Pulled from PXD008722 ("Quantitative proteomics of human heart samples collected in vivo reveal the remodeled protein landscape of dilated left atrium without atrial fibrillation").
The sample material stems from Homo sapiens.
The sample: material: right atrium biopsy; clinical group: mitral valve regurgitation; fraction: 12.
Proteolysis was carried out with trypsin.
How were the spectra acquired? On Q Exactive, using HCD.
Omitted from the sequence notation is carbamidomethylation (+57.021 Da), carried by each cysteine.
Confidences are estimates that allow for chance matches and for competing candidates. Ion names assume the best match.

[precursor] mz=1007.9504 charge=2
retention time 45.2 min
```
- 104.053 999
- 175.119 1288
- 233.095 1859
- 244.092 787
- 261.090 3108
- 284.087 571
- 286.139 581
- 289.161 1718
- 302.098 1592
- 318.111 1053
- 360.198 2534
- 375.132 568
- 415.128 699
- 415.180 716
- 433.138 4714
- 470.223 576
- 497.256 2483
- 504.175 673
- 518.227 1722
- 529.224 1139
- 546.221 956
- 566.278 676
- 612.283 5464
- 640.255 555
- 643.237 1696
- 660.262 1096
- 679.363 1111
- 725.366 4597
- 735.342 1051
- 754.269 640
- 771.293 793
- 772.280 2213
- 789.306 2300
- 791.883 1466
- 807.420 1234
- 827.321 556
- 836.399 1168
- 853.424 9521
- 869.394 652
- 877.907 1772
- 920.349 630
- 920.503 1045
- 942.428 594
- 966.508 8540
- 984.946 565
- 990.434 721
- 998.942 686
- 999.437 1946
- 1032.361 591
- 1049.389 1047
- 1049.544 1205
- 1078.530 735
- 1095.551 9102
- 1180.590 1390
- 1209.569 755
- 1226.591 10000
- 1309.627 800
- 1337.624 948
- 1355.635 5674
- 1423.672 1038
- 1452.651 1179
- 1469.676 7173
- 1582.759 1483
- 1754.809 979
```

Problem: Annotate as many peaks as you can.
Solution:
y1 +R	175.119
y2 +N	289.161
y3 +A	360.198
y4 +H	497.256
y5 +N(+0.98)	612.283
y6 +L	725.366
y7 +Q	853.424
y8 +I	966.508
y9 +E	1095.551
y10 +M	1226.591
y11 +E	1355.635
y12 +N	1469.676
y12^2	735.342
y13 +L	1582.759
y13^2	791.883
y15 +GD	1754.809
y15^2	877.907
y16^2 +E	942.428
b2 +ME	261.090
b3 +G	318.111
b4 +D	433.138
b5 +L	546.221
b6 +N	660.262
b7 +E	789.306
b8 +M	920.349
b9 +E	1049.389
y7-NH3	836.399
y9-NH3	1078.530
y10-NH3	1209.569
y11-H2O	1337.624
y12-NH3	1452.651
y15-NH3^2	869.394
b4-H2O	415.128
b6-NH3	643.237
b7-H2O	771.293
b7-NH3	772.280
b9-NH3	1032.361
a2	233.095
a5	518.227
p-H2O^2	998.942
p-NH3^2	999.437
internal-NE	244.092
internal-EGD-H2O	284.087
internal-GDL	286.139
internal-EGD	302.098
internal-NEM	375.132
internal-EGDL	415.180
internal-NEME	504.175
immonium M	104.053

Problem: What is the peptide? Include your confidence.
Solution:
1. MEGDLNEMEIQLN(+0.98)HANR - high, 99%

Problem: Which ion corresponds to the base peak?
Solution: m/z 1226.591 is due to y10, that is, the last 10 residues (MEIQLNHANR), charge 1+.

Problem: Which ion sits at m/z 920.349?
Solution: Peak at m/z 920.349, assigned b8: the first 8 residues (MEGDLNEM), charge 1+.

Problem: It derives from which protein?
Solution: Myosin-2 (MYH2, Q9UKX2), residues 1624 to 1640; number of other genes with the same peptide: 3.

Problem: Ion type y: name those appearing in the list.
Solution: y1, y2, y3, y4, y5, y6, y7, y8, y9, y10, y11, y12, y13, y15 and y16.